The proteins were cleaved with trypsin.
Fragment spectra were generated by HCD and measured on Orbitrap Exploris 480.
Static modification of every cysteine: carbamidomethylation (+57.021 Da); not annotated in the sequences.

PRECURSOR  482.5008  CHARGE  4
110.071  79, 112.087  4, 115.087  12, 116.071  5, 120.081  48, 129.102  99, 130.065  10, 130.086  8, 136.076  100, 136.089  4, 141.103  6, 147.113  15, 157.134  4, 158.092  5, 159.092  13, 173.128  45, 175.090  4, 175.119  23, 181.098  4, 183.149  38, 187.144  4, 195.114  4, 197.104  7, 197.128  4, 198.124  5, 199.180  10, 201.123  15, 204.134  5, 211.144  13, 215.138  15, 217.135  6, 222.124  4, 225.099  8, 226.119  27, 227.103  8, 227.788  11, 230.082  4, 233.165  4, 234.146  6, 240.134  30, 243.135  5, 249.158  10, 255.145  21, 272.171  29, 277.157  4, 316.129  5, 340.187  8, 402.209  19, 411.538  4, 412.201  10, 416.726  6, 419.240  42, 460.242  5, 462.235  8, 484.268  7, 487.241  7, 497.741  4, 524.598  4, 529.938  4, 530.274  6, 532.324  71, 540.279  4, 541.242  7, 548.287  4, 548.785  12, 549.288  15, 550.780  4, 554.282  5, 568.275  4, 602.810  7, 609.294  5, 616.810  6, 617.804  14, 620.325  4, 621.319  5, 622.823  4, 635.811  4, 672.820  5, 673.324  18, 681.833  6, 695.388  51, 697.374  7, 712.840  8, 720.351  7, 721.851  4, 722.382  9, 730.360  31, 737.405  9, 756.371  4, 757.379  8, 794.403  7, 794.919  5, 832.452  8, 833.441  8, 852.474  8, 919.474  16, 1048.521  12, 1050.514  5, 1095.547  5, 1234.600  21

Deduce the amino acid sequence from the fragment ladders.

The uncharged mass of the precursor at m/z 482.5008 (4+) is 1925.974 Da.

y ions in order from the C-terminus, measured from water plus a proton (19.018):
y1 175.119: +156.101 = R
y2 272.171: +97.052 = P
y3 419.240: +147.069 = F
y4 532.324: +113.084 = L/I
y5 695.388: +163.064 = Y
y6 832.452: +137.064 = H
y7 919.474: +87.022 = S
y8 1048.521: +129.047 = E
y9 1234.600: +186.079 = W
Mass difference, last y ion to MH+: 692.38 = a gap, left open

Beginning at a proton (1.007), read the b ions from the N-terminus:
b2 211.144: +210.137 = a gap that may be L/I + P (this step gives no order)
b3 340.187: +129.043 = E
b? 1095.547: +755.360 = a gap, left open

Given the precursor mass, the b ion at 340.187 and the y ion at 1234.600 break bonds that are 353.20 apart: a gap, left open

Result: <gap 210.137>E<gap 353.20>WESHYLFPR, incomplete where a mass is shown. Mass does not tell L from I, so L stands for either.

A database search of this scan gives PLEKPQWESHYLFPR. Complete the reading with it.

Gap 210.137 -> PL (210.137)
Gap 353.20 -> KPQ (353.206)
Whole peptide: calculated 1925.979 Da, measured 1925.974.

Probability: 0.99
Peak identities:
H immonium 110.071
R-NH3 immonium 112.087
F immonium 120.081
Y immonium 136.076
y(1)-NH3 158.092
W immonium 159.092
y(1) 175.119
a(2) 183.149
int. SH-CO 197.104
int. PQ-CO 198.124
b(2) 211.144
int. LE-CO 215.138
int. SH 225.099
int. PQ 226.119
int. LE 243.135
int. YL-CO 249.158
y(2)-NH3 255.145
y(2) 272.171
int. YL 277.157
int. WE 316.129
b(3) 340.187
y(3)-NH3 402.209
b(10)^3 411.538
y(9)^3 412.201
y(6)^2 416.726
y(3) 419.240
y(7)^2 460.242
y(11)^3 487.241
y(12)^3 529.938
y(12)^3 13C 530.274
y(4) 532.324
int. PQWE 541.242
y(9)-NH3^2 609.294
b(10)^2 616.810
y(9)^2 617.804
y(10)-NH3^2 673.324
y(10)^2 681.833
y(5) 695.388
y(11)-NH3^2 721.851
y(11)^2 730.360
y(12)^2 794.403
y(6) 832.452
y(7) 919.474
y(8) 1048.521
b(9) 1095.547
y(9) 1234.600